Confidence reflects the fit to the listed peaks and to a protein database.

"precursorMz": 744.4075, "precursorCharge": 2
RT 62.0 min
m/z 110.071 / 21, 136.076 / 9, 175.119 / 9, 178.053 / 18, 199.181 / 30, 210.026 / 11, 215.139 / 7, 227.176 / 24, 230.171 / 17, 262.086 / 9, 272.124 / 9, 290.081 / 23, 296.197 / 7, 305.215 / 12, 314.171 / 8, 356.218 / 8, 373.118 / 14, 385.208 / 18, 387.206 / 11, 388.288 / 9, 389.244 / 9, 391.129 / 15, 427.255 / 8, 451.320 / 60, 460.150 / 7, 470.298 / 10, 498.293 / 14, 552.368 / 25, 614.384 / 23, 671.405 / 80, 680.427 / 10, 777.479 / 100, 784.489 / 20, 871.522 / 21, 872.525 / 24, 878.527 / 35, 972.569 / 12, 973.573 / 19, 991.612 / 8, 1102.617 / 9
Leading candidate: LLC[+57.0215]ETSLGYK[+304.2071]
Certainty: 99%
Other possibilities: nothing close
Modifications: carbamidomethylation on C3 and a TMTpro tag on K10
Calculated mass: 1486.8026 Da
Error: -1.5 ppm
Bond coverage: 8 of 9
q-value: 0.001
Neutral mass: 1486.800 Da
Order not shown by the fragments: none
Annotated peaks:
m/z 110.071 / 21 = ?, 136.076 / 9 = Imm-Y, 175.119 / 9 = ?, 178.053 / 18 = ?, 199.181 / 30 = a2, 210.026 / 11 = ?, 215.139 / 7 = ?, 227.176 / 24 = b2, 230.171 / 17 = ?, 262.086 / 9 = ?, 272.124 / 9 = ?, 290.081 / 23 = ?, 296.197 / 7 = ?, 305.215 / 12 = whole tag, 314.171 / 8 = ?, 356.218 / 8 = ?, 373.118 / 14 = int(C[+57.0215]ET-H2O), 385.208 / 18 = ?, 387.206 / 11 = b3, 388.288 / 9 = ?, 389.244 / 9 = ?, 391.129 / 15 = int(C[+57.0215]ET), 427.255 / 8 = y5-H2O²⁺, 451.320 / 60 = y1, 460.150 / 7 = ?, 470.298 / 10 = ?, 498.293 / 14 = ?, 552.368 / 25 = ?, 614.384 / 23 = y2, 671.405 / 80 = y3, 680.427 / 10 = ?, 777.479 / 100 = ?, 784.489 / 20 = y4, 871.522 / 21 = y5, 872.525 / 24 = y5 iso1, 878.527 / 35 = ?, 972.569 / 12 = y6, 973.573 / 19 = ?, 991.612 / 8 = ?, 1102.617 / 9 = ?

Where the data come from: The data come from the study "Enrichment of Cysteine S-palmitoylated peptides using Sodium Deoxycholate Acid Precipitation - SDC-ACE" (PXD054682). Species in the dataset: Acyrthosiphon pisum and Mus musculus. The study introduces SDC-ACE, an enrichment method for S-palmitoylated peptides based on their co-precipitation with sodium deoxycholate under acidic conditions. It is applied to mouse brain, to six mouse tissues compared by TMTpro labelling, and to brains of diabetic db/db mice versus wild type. Recorded for this sample: material: tissue membrane protein fraction (pooled TMT mix of six tissues); tmt channels: kidney, heart, brain, liver, brown adipose tissue, white adipose tissue (2 replicates each), tissue mixture; extract: SDC-ACE enriched de-palmitoylated peptides; method: TMTpro labelling, high pH RP fractionation, Orbitrap Exploris 480, HCD; fraction: high pH fraction 04. The digest was prepared with trypsin. For these spectra the fragmentation method was HCD.